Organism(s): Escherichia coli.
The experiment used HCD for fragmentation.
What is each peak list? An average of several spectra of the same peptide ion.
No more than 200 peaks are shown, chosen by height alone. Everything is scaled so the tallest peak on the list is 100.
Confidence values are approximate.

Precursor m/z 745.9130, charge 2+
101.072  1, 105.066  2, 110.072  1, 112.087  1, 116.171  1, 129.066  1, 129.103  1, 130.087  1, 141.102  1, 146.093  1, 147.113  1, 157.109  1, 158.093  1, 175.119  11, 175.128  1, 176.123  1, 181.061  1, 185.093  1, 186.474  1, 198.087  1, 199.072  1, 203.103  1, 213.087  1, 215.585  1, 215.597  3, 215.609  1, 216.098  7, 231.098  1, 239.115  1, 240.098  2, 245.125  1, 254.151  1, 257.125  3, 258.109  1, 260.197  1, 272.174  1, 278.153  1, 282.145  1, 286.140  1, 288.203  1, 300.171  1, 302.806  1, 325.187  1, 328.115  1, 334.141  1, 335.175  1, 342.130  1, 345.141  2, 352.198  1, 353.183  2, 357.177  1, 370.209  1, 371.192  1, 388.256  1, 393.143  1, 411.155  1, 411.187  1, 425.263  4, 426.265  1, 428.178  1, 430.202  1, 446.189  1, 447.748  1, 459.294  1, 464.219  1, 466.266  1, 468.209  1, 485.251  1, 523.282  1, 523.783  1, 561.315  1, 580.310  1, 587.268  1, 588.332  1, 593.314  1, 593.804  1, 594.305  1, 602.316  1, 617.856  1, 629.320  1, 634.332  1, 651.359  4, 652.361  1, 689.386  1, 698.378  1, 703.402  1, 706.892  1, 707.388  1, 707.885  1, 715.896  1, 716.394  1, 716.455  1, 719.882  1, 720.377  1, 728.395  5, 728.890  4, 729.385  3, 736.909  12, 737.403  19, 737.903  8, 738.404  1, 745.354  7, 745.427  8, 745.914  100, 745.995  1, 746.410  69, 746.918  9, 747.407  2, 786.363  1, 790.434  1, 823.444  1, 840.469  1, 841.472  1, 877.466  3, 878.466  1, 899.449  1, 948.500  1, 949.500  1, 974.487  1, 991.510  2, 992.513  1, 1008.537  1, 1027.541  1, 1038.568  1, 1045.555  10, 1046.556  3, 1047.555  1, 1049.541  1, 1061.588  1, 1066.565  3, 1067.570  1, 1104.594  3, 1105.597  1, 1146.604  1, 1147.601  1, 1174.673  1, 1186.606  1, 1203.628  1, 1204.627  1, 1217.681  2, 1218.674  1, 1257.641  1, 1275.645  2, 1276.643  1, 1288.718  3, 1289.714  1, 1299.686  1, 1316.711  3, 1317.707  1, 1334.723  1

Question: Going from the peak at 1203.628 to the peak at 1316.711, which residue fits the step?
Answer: That is a gap of 113.083, so it matches leucine or isoleucine (L/I) (residue mass 113.084).

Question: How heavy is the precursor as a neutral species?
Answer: Mass (neutral) 1489.811 Da, computed as (m/z − 1.00728) × 2.

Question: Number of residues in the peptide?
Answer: Residue count: 12.

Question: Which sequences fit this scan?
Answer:
  QQILNSRPEHIR [very strong, 99%]

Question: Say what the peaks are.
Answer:
- 175.119: y1
- 288.203: y2
- 425.263: y3
- 651.359: y5
- 447.748: y7++
- 1008.537: y8
- 561.315: y9++
- 617.856: y10++
- 257.125: b2
- 370.209: b3
- 840.469: b7
- 1066.565: b9
- 1203.628: b10
- 602.316: b10++
- 1316.711: b11
- 157.109: y1-H2O
- 158.093: y1-NH3
- 634.332: y5-NH3
- 790.434: y6-NH3
- 877.466: y7-NH3
- 991.510: y8-NH3
- 1104.594: y9-NH3
- 1217.681: y10-NH3
- 239.115: b2-H2O
- 240.098: b2-NH3
- 352.198: b3-H2O
- 353.183: b3-NH3
- 466.266: b4-NH3
- 580.310: b5-NH3
- 823.444: b7-NH3
- 1049.541: b9-NH3
- 1186.606: b10-NH3
- 593.314: b10-H2O++
- 593.804: b10-NH3++
- 1299.686: b11-NH3
- 101.072: a1
- 1038.568: a9
- 1288.718: a11
- 736.909: p-H2O++
- 737.403: p-NH3++
- 745.914: p++
- 110.072: H immonium
- 112.087: R-NH3 immonium
- 176.123: y1 M+1
- 426.265: y3 M+1
- 594.305: b10-NH3++ M+1
- 652.361: y5 M+1
- 737.903: p-NH3++ M+1
- 738.404: p-NH3++ M+2
- 746.410: p++ M+1
- 746.918: p++ M+2
- 747.407: p++ M+3
- 841.472: b7 M+1
- 878.466: y7-NH3 M+1
- 992.513: y8-NH3 M+1
- 1067.570: b9 M+1
- 1105.597: y9-NH3 M+1
- 1204.627: b10 M+1
- 1218.674: y10-NH3 M+1
- 1289.714: a11 M+1
- 1317.707: b11 M+1

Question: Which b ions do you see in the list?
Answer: b2, b3, b7, b9, b10 and b11.